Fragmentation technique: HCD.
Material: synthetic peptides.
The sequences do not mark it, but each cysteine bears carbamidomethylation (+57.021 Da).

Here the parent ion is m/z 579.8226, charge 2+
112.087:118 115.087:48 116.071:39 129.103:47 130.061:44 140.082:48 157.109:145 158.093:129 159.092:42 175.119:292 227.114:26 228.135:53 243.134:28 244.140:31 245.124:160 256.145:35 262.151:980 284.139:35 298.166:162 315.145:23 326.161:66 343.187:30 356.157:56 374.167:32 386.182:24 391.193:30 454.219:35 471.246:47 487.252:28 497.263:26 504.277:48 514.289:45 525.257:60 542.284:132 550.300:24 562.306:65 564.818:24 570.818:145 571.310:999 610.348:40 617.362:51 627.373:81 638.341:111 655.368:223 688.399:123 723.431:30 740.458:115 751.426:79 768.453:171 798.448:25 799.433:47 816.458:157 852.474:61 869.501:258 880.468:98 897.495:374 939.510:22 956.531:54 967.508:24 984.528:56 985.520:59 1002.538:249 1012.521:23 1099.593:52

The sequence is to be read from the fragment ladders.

For the precursor at m/z 579.8226 in charge state 2+, the neutral mass is 1157.631 Da.

Starting from water plus a proton (19.018), the y series reads from the C-terminus:
y1 175.119: +156.101 = R
y2 262.151: +87.032 = S
y3 391.193: +129.042 = E
y4 504.277: +113.084 = L/I
y5 617.362: +113.085 = L/I
y6 688.399: +71.037 = A
y7 816.458: +128.059 = Q
y8 1002.538: +186.080 = W
Between the last y ion and the whole peptide (MH+): 156.10 = R

The b series is read from the N-terminus and starts from a proton (1.007):
b2 343.187: +342.180 = a gap that may be R + W (this step gives no order)
b3 471.246: +128.059 = Q
b4 542.284: +71.038 = A
b5 655.368: +113.084 = L/I
b6 768.453: +113.085 = L/I
b7 897.495: +129.042 = E
b8 984.528: +87.033 = S
Taking water and the last b ion from MH+ leaves 156.10 = R

Peptide matched to the spectrum: RWQALLESR, computed mass 1157.631 Da. The steps do not tell L from I, so the letters chosen there are not shown by the ladders.

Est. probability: 99%
Identified fragments: 175.119 = y1 +R, 262.151 = y2 +S, 391.193 = y3 +E, 504.277 = y4 +L, 617.362 = y5 +L, 688.399 = y6 +A, 816.458 = y7 +Q, 1002.538 = y8 +W, 343.187 = b2 +RW, 471.246 = b3 +Q, 542.284 = b4 +A, 655.368 = b5 +L, 768.453 = b6 +L, 897.495 = b7 +E, 984.528 = b8 +S, 157.109 = y1-H2O, 158.093 = y1-NH3, 244.140 = y2-H2O, 245.124 = y2-NH3, 374.167 = y3-NH3, 487.252 = y4-NH3, 798.448 = y7-H2O, 799.433 = y7-NH3, 985.520 = y8-NH3, 326.161 = b2-NH3, 454.219 = b3-NH3, 525.257 = b4-NH3, 638.341 = b5-NH3, 751.426 = b6-NH3, 880.468 = b7-NH3, 967.508 = b8-NH3, 514.289 = a4, 627.373 = a5, 740.458 = a6, 869.501 = a7, 956.531 = a8, 570.818 = precursor-H2O++, 571.310 = precursor-NH3++, 243.134 = int(LE), 315.145 = int(WQ), 386.182 = int(WQA), 112.087 = immonium R-NH3, 159.092 = immonium W